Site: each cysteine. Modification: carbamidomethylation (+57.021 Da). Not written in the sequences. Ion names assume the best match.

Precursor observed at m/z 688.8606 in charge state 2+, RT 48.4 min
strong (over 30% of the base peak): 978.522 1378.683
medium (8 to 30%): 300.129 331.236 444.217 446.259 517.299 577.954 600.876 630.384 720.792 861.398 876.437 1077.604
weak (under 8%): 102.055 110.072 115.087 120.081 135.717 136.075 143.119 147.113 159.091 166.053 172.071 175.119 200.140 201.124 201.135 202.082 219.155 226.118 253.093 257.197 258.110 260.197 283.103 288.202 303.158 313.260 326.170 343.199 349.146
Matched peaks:
120.081: immonium F
147.113: y1
172.071: b2
202.082: internal SN
258.110: internal AN[Deamidated]A
260.197: y2
283.103: b3-NH3
300.129: b3
331.236: y3
446.259: y4
517.299: y5
630.384: y6
978.522: y9
1077.604: y10
Suggested sequence: GNQVSNFLAN[Deamidated]AIK (almost certain, 99%)
Modifications: deamidation on N10
Molecular formula: C60H97N17O20
Monoisotopic mass: 1375.7096 Da
Matched intensity: 52%
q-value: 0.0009
Protein: Uncharacterized protein (CHLRE_03g146167v5, A8J2X8)
Location: 110-122
Organism: Chlamydomonas reinhardtii
Order taken from the database: G1-N2, S5-F7

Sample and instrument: The sample originates from Chlamydomonas reinhardtii. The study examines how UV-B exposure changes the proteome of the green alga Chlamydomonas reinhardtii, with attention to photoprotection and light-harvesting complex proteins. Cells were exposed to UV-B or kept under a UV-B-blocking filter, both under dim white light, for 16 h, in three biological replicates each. Sample conditions: material: cells, membrane-enriched pellet; treatment: UV-B; time: 16 h; medium: High Salt Medium. The proteins were cleaved with trypsin. Data acquired on Q Exactive HF.